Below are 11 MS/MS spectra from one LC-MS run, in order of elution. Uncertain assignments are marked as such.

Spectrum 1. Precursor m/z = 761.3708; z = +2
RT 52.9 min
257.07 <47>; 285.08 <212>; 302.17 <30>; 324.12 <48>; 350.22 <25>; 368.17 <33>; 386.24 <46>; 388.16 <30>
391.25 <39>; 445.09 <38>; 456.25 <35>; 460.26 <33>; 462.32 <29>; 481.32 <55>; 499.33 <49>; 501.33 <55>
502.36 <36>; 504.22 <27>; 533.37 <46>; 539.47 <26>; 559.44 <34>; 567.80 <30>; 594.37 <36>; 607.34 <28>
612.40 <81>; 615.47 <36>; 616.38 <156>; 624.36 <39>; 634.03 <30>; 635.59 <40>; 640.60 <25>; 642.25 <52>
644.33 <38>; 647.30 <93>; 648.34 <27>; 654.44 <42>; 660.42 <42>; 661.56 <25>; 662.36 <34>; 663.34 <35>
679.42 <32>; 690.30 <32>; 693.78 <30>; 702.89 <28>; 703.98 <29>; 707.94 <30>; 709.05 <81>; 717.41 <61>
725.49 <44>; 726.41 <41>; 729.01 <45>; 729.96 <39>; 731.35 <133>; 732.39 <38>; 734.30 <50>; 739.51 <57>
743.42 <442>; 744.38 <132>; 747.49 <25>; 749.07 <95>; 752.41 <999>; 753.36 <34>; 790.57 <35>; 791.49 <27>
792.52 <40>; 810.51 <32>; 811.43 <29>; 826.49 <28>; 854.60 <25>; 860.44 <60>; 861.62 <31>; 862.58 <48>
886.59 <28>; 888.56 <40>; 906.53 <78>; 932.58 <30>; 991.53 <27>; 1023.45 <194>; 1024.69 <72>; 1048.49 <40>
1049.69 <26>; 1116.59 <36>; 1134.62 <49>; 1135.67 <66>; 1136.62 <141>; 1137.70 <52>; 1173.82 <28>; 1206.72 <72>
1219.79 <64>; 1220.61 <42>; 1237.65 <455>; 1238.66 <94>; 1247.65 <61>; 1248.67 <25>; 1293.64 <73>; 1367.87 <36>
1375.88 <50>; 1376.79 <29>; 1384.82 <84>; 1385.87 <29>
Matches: {"HFTIYEN[+0.9840]GGNIQK": "confident"}
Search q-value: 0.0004
Fragment matches: y_4 502.36 | y_5 559.44 | y_6 616.38 | y_7 731.35 | y_8 860.44 | y_9 1023.45 | y_10 1136.62 | y_11 1237.65 | y_12 1384.82 | b_2 285.08 | b_3 386.24 | b_4 499.33 | b_5 662.36 | b_7 906.53 | b_10 1134.62 | b_11 1247.65 | b_3-H2O 368.17 | b_4-H2O 481.32 | b_5-H2O 644.33 | b_10-H2O 1116.59 | p-H2O^2 752.41 | y_7 iso1 732.39 | y_8 iso1 861.62 | y_10 iso1 1137.70 | y_11 iso1 1238.66 | b_11 iso1 1248.67 | y_12 iso1 1385.87

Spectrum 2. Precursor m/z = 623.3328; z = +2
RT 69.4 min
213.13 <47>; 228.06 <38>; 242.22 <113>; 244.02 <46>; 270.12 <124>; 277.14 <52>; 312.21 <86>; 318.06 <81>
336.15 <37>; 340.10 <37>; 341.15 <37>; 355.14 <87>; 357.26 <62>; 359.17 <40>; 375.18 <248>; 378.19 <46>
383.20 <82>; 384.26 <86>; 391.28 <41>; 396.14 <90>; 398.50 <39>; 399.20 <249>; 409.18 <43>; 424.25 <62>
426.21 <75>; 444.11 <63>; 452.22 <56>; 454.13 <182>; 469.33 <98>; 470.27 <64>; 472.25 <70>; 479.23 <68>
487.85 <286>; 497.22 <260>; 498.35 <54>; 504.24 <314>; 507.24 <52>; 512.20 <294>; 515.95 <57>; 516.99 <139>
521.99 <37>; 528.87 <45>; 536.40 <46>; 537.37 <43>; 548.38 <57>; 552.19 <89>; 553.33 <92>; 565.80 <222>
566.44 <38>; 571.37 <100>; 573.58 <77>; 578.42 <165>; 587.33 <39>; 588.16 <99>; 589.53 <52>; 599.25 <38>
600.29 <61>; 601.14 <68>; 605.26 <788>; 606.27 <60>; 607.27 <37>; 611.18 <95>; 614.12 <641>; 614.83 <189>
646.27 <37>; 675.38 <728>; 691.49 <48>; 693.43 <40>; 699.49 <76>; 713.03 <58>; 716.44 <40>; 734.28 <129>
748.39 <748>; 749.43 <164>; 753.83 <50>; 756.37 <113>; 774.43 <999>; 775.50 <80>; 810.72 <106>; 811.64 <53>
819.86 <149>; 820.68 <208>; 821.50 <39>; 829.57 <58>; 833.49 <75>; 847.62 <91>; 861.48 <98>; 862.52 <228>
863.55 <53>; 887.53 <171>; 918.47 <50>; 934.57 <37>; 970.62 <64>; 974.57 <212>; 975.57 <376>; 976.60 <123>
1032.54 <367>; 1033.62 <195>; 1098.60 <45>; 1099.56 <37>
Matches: {"N[+0.9840]GVSIVYISHR": "confident"}
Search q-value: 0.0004
Fragment matches: y_2 312.21 | y_3 399.20 | y_4 512.20 | y_5 675.38 | y_6 774.43 | y_7 887.53 | y_8 974.57 | y_8^2 487.85 | y_10^2 565.80 | b_4 359.17 | b_5 472.25 | b_6 571.37 | b_7 734.28 | b_9 934.57 | b_6-H2O 553.33 | b_7-H2O 716.44 | p-H2O^2 614.12 | y_6 iso1 775.50

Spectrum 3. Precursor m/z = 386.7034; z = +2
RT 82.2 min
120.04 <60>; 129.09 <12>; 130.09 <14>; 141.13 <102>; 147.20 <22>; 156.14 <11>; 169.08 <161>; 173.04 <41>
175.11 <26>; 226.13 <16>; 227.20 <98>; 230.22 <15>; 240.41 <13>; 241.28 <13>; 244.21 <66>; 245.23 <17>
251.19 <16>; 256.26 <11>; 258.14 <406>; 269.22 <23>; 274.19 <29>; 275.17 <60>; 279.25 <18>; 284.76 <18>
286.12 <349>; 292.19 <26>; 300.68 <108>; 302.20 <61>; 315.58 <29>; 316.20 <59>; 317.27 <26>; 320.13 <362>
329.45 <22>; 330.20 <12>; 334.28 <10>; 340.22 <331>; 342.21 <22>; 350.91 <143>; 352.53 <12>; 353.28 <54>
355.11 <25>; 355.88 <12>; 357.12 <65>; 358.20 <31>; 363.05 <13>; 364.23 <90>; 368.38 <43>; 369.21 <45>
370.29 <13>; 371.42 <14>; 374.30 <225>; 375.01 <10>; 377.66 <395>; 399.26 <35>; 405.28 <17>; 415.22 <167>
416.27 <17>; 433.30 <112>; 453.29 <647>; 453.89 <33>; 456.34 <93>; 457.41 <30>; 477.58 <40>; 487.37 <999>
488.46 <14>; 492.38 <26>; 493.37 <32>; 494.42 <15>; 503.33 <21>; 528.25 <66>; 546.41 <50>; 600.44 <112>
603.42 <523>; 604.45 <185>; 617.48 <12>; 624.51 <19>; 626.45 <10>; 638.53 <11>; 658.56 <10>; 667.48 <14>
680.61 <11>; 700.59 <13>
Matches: {"DGFLLAH": "confident"}
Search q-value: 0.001
Fragment matches: y_2 227.20 | y_3 340.22 | y_4 453.29 | y_5 600.44 | y_5^2 300.68 | b_2 173.04 | b_3 320.13 | b_4 433.30 | b_5 546.41 | b_3-H2O 302.20 | b_4-H2O 415.22 | b_5-H2O 528.25 | a_3 292.19 | p-H2O^2 377.66 | immonium F 120.04 | b_4-H2O iso1 416.27

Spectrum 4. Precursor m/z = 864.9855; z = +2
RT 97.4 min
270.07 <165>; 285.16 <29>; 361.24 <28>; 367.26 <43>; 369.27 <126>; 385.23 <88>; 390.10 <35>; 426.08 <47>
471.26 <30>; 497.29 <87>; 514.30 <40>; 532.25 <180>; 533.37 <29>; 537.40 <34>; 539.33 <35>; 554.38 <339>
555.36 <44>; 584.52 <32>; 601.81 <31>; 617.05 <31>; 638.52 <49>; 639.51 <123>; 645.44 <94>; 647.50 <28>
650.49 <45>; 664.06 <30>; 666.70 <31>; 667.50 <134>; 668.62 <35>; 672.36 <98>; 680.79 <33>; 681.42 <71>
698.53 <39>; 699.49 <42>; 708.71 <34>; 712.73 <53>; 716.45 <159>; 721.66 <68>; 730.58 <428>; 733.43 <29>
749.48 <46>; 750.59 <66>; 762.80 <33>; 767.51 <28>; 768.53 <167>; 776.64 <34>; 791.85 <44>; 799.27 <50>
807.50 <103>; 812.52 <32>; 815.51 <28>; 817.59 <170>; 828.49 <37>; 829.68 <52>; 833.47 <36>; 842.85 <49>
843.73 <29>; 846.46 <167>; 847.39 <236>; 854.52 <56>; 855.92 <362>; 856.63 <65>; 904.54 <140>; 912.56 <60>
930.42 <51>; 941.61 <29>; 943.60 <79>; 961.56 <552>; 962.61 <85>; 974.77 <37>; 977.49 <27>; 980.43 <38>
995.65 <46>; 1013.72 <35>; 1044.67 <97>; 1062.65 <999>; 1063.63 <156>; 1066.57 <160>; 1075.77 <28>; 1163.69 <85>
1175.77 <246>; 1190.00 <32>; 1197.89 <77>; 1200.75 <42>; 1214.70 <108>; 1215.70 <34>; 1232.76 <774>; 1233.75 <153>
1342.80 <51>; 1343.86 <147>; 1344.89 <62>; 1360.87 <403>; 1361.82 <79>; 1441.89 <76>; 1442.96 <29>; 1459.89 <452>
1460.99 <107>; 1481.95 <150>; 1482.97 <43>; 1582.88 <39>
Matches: {"[+57.0215]-VIVQGITGSTALFHTK": "possible"}
Fragment matches: y_3 385.23 | y_5 645.44 | y_6 716.45 | y_7 817.59 | y_8 904.54 | y_9 961.56 | y_10 1062.65 | y_11 1175.77 | y_12 1232.76 | y_12^2 617.05 | y_13 1360.87 | y_14 1459.89 | y_14^2 730.58 | b_3 369.27 | b_4 497.29 | b_5 554.38 | b_6 667.50 | b_7 768.53 | b_9 912.56 | b_10 1013.72 | b_12 1197.89 | b_14 1481.95 | b_15 1582.88 | y_3-H2O 367.26 | y_4-H2O 514.30 | y_6-H2O 698.53 | y_6-NH3 699.49 | y_9-H2O 943.60 | y_10-H2O 1044.67 | y_12-H2O 1214.70 | y_13-H2O 1342.80 | y_13-NH3 1343.86 | y_14-H2O 1441.89 | b_5-NH3 537.40 | b_6-NH3 650.49 | b_7-H2O 750.59 | b_8-H2O 807.50 | b_10-H2O 995.65 | b_11-H2O 1066.57 | a_6 639.51 | y_4 or y_10^2 532.25 | p-H2O^2 855.92 | b_5 iso1 555.36 | b_6 iso1 668.62 | y_9 iso1 962.61 | y_10 iso1 1063.63 | y_12 iso1 1233.75 | y_13 iso1 1361.82 | y_14-H2O iso1 1442.96 | y_14 iso1 1460.99 | b_14 iso1 1482.97

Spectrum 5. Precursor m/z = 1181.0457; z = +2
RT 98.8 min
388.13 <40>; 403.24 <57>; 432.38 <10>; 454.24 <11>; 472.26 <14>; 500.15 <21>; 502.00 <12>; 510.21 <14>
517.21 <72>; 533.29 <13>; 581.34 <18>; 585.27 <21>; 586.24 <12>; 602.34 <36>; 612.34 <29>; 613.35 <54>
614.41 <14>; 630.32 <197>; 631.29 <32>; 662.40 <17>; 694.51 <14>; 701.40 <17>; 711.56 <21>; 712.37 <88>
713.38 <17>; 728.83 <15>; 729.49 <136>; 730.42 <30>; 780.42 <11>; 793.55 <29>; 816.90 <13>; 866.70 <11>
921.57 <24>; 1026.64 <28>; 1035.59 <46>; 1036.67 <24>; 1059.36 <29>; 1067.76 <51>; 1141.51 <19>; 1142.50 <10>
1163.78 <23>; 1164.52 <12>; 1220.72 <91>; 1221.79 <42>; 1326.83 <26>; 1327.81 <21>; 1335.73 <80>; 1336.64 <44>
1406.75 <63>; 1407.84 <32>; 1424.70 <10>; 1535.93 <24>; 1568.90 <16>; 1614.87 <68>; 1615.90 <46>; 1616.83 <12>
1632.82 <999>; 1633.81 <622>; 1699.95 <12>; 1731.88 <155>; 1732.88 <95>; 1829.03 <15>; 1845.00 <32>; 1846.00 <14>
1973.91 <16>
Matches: {"[+57.0215]-GIC[+57.0215]EIVPEADGQNQMETLSGR": "likely"}
Fragment matches: y_4 432.38 | y_6 662.40 | y_7 793.55 | y_8 921.57 | y_9 1035.59 | y_10 1163.78 | y_11 1220.72 | y_12 1335.73 | y_13 1406.75 | y_15 1632.82 | y_16 1731.88 | y_17 1845.00 | y_19^2 1067.76 | b_3 388.13 | b_4 517.21 | b_5 630.32 | b_6 729.49 | b_9 1026.64 | b_12 1326.83 | y_15-H2O 1614.87 | b_5-H2O 612.34 | b_5-NH3 613.35 | b_6-H2O 711.56 | b_6-NH3 712.37 | a_5 602.34 | b_5-NH3 iso1 614.41 | b_5 iso1 631.29 | b_6-NH3 iso1 713.38 | b_6 iso1 730.42 | y_9 iso1 1036.67 | y_11 iso1 1221.79 | b_12 iso1 1327.81 | y_12 iso1 1336.64 | y_13 iso1 1407.84 | y_15-H2O iso1 1615.90 | y_15 iso1 1633.81 | y_16 iso1 1732.88 | y_17 iso1 1846.00

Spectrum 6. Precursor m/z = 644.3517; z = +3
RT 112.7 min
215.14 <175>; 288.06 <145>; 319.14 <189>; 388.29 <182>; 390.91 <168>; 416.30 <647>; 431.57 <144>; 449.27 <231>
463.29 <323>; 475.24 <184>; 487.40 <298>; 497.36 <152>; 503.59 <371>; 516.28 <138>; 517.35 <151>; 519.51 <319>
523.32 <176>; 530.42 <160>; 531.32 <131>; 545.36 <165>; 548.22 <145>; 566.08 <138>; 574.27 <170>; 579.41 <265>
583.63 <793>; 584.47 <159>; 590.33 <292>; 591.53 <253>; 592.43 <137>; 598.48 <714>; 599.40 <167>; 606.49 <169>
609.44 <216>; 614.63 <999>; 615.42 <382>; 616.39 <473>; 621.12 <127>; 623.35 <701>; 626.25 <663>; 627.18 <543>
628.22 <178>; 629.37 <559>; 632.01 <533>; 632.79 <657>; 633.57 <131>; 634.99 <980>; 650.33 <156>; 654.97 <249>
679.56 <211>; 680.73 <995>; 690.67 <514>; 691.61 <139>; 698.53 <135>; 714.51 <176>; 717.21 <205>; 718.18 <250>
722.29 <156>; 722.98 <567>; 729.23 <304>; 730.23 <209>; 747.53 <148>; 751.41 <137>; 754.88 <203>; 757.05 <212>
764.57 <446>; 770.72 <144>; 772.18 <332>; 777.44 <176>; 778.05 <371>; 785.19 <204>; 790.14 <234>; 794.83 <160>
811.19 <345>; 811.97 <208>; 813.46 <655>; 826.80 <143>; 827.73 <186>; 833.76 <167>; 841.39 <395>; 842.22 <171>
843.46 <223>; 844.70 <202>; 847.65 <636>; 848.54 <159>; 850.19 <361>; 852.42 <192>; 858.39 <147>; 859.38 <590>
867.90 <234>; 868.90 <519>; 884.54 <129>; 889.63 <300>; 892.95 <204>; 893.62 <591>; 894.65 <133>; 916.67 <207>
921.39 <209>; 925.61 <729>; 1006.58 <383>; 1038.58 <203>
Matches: {"[+57.0215]-FTLVHNGVIENYVQLK": "likely"}
Fragment matches: y_3 388.29 | y_4 487.40 | y_5 650.33 | y_6 764.57 | y_7 893.62 | y_8 1006.58 | y_13^2 757.05 | y_14^2 813.46 | b_8 925.61 | b_8^2 463.29 | b_9 1038.58 | b_12^2 722.98 | y_7 iso1 894.65

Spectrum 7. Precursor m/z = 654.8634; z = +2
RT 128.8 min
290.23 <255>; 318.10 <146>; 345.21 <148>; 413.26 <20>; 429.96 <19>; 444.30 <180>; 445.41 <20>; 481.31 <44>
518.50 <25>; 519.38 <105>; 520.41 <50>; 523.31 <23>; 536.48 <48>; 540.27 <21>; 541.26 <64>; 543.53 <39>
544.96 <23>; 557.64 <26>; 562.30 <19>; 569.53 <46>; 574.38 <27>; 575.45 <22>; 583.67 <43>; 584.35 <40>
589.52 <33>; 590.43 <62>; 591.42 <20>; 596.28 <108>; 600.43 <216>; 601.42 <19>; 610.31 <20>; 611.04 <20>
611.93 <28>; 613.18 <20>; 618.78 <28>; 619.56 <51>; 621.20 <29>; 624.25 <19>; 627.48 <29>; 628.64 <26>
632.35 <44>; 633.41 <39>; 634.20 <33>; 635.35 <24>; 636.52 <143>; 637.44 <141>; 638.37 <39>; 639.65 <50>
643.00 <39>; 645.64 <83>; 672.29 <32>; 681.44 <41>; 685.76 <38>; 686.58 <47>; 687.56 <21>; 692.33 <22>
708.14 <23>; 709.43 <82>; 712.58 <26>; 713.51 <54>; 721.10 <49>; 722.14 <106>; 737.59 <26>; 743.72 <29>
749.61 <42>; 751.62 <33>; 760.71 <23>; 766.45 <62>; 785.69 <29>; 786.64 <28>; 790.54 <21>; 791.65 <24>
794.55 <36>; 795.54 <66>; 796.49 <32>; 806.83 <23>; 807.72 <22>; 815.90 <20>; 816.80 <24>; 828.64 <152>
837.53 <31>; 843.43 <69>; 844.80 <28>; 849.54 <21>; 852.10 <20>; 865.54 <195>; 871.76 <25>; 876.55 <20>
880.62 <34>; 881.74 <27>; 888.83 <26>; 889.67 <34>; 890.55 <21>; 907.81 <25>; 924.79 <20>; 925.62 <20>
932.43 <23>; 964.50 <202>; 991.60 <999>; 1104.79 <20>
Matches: {"[+57.0215]-FLYDIGVVPTK": "probable"}
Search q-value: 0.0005
Fragment matches: y_3 345.21 | y_4 444.30 | y_6 600.43 | y_7 713.51 | y_8 828.64 | y_9 991.60 | b_2 318.10 | b_3 481.31 | b_4 596.28 | b_5 709.43 | b_6 766.45 | b_7 865.54 | b_8 964.50 | a_2 290.23 | y_4 iso1 445.41 | y_6 iso1 601.42

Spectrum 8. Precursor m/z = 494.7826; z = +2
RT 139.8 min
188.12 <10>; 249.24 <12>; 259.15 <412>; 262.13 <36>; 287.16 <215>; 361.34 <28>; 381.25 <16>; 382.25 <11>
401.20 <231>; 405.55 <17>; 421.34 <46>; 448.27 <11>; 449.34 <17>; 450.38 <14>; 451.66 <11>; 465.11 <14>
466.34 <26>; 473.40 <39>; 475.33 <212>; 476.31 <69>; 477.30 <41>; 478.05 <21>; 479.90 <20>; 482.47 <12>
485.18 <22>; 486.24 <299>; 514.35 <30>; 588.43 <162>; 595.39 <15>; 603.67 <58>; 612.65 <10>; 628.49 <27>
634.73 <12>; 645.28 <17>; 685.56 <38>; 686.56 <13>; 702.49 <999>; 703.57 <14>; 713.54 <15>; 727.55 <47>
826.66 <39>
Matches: {"[+26.0157]-FLNINVSR": "likely"}
Fragment matches: y_2 262.13 | y_3 361.34 | y_4 475.33 | y_5 588.43 | y_6 702.49 | b_2 287.16 | b_3 401.20 | b_4 514.35 | b_5 628.49 | b_6 727.55 | y_6-NH3 685.56 | a_2 259.15 | y_4 iso1 476.31 | y_6-NH3 iso1 686.56 | y_6 iso1 703.57

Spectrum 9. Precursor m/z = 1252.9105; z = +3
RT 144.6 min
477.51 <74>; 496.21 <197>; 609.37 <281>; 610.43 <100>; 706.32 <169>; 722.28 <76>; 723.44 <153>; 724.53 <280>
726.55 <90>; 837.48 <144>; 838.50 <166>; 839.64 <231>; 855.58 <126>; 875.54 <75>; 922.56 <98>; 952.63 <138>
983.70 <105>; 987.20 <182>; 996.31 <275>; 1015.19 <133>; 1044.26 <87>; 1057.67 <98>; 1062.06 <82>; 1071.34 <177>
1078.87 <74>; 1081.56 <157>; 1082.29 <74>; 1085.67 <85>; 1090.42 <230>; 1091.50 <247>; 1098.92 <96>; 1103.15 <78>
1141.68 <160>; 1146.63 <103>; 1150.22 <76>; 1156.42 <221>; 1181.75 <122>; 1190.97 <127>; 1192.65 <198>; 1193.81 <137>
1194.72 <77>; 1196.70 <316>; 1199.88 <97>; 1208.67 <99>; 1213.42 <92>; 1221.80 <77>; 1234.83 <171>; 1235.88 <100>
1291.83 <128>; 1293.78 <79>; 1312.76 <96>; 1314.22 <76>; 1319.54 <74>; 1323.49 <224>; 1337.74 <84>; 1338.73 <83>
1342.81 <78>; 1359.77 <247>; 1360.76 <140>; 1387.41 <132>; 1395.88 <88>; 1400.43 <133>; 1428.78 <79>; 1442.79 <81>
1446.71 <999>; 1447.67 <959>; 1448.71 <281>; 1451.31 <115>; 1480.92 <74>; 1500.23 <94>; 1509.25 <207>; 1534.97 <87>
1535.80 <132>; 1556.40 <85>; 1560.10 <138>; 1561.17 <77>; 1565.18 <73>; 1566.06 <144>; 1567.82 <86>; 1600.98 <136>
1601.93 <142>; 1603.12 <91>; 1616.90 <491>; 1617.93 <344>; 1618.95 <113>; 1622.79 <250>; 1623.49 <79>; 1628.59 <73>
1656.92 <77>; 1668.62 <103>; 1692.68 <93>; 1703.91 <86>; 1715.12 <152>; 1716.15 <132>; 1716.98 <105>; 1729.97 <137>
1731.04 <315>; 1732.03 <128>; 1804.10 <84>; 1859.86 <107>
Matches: {"EPTADLLDEKPQQ[+0.9840]SDETELGISYDEIDDYLEGK": "possible", "EPTADLLDEKPQQSDETELGISYDEIDDYLEGK selected as M+1": "unlikely", "EPTADLLDEKPQ[+0.9840]QSDETELGISYDEIDDYLEGK": "unlikely"}
Fragment matches (top candidate): y_5 609.37 | y_6 724.53 | y_7 839.64 | y_8 952.63 | y_9 1081.56 | y_10 1196.70 | y_11 1359.77 | y_12 1446.71 | y_14 1616.90 | y_15 1729.97 | y_23^2 1323.49 | y_24^2 1387.41 | y_26^2 1509.25 | y_28^3 1082.29 | b_8 855.58 | b_12 1337.74 | b_19^2 1071.34 | b_21^2 1156.42 | b_22^2 1199.88 | y_11-NH3 1342.81 | y_12-H2O 1428.78 | y_23-H2O^2 1314.22 | b_30-H2O^2 1703.91 | a_11 1181.75 | y_27^2 or b_28-H2O^2 1566.06 | y_5 iso1 610.43 | y_11 iso1 1360.76 | y_12 iso1 1447.67 | y_14 iso1 1617.93

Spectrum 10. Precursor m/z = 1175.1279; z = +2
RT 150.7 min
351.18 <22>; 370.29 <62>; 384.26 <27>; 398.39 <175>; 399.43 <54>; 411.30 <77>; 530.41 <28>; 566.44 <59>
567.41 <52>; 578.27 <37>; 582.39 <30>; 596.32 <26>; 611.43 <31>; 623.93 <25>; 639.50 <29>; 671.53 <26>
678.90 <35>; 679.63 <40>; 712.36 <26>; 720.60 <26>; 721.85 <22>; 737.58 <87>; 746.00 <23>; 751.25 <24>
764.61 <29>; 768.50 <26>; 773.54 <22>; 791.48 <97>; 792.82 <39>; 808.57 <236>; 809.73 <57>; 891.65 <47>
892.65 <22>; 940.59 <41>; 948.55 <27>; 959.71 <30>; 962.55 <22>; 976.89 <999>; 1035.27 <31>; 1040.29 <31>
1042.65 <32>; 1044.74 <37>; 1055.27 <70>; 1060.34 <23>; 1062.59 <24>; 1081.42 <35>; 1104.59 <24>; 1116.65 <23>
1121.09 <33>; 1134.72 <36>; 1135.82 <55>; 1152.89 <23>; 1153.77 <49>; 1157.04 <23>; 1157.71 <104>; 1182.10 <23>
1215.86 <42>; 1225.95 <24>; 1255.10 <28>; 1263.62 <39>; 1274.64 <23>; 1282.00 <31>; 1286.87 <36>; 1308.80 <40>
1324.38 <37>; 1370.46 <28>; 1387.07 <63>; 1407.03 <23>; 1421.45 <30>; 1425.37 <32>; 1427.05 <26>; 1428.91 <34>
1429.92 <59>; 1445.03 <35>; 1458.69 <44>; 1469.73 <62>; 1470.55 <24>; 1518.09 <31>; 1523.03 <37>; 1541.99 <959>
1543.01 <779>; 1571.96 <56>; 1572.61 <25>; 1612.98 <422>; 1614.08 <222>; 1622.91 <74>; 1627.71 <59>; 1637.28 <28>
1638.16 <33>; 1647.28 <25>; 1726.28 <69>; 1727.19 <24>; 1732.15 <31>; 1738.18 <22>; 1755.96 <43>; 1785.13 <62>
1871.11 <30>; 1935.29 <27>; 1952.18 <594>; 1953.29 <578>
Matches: {"[+57.0215]-LAGVPELAPYFNEIVISGAFGK": "likely"}
Fragment matches: y_6 566.44 | y_7 679.63 | y_9 891.65 | y_11 1134.72 | y_14 1541.99 | y_15 1612.98 | y_18 1952.18 | y_18^2 976.89 | b_4 398.39 | b_7 737.58 | b_8 808.57 | b_11 1215.86 | b_14 1571.96 | b_17 1871.11 | y_11-H2O 1116.65 | b_8-NH3 791.48 | a_4 370.29 | b_4 iso1 399.43 | b_8 iso1 809.73 | y_9 iso1 892.65 | y_14 iso1 1543.01 | y_15 iso1 1614.08 | y_18 iso1 1953.29

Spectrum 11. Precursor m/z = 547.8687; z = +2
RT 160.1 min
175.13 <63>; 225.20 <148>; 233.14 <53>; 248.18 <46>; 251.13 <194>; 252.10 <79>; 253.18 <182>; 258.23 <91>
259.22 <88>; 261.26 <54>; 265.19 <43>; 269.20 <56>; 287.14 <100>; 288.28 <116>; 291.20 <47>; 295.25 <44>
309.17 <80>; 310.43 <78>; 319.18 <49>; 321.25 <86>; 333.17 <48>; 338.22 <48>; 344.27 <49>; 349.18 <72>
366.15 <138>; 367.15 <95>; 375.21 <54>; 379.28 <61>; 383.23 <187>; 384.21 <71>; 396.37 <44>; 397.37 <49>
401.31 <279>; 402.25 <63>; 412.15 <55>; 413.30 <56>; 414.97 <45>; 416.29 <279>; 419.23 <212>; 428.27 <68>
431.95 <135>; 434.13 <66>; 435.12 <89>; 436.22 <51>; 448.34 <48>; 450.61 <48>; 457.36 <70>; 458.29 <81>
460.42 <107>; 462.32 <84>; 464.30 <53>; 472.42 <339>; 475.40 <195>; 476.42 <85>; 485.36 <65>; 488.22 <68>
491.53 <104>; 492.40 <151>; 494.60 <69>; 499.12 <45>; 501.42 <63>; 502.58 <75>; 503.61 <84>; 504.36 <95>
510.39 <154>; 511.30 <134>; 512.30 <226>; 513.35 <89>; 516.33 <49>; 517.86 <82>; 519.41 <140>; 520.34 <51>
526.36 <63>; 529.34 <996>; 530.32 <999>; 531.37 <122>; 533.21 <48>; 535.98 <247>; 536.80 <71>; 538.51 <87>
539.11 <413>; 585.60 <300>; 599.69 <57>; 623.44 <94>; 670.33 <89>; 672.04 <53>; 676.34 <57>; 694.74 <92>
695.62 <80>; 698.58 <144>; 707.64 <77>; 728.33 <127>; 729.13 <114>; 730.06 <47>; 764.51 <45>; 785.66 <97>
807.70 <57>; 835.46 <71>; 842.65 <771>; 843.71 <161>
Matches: {"[+26.0157]-LLGSLLALIR": "likely"}
Fragment matches: y_1 175.13 | y_2 288.28 | y_3 401.31 | y_4 472.42 | y_5 585.60 | y_6 698.58 | y_7 785.66 | y_8 842.65 | b_2 253.18 | b_3 310.43 | b_4 397.37 | b_5 510.39 | b_6 623.44 | b_8 807.70 | b_4-H2O 379.28 | b_5-H2O 492.40 | a_2 225.20 | p-H2O^2 539.11 | y_3 iso1 402.25 | y_8 iso1 843.71

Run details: The biological source of the sample is Bacillus subtilis subsp. subtilis str. 168. Conditions of this sample: strain: 168 trp+; material: cells; extract: trypsin digest; method: LTQ Orbitrap Elite, CID. enzyme=trypsin. Fragmentation type: CID. Fragment tolerance: 0.5 m/z.